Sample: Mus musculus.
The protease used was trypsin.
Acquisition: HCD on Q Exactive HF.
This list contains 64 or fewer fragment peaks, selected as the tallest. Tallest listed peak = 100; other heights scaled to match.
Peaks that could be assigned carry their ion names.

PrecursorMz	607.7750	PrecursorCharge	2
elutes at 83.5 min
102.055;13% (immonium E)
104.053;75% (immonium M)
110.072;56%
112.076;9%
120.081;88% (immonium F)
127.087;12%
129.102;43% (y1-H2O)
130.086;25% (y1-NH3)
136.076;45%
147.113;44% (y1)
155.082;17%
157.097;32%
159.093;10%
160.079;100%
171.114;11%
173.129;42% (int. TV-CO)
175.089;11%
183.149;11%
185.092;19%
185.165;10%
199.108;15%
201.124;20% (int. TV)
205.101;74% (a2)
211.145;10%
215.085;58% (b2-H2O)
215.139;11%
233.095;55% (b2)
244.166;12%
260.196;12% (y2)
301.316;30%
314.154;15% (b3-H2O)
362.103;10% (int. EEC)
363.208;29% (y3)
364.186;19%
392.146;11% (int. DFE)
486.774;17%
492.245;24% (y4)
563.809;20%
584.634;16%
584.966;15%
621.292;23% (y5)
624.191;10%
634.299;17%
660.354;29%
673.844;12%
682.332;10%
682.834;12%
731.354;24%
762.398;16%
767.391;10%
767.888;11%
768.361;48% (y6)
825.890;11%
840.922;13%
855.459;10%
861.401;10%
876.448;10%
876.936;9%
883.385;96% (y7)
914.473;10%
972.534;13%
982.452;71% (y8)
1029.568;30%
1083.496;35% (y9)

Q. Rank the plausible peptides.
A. MTVDFEECLK (almost certain, 99%)

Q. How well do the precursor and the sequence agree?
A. The mass error is -0.4 ppm, as the calculated m/z is 607.7752.

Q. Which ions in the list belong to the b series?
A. b2.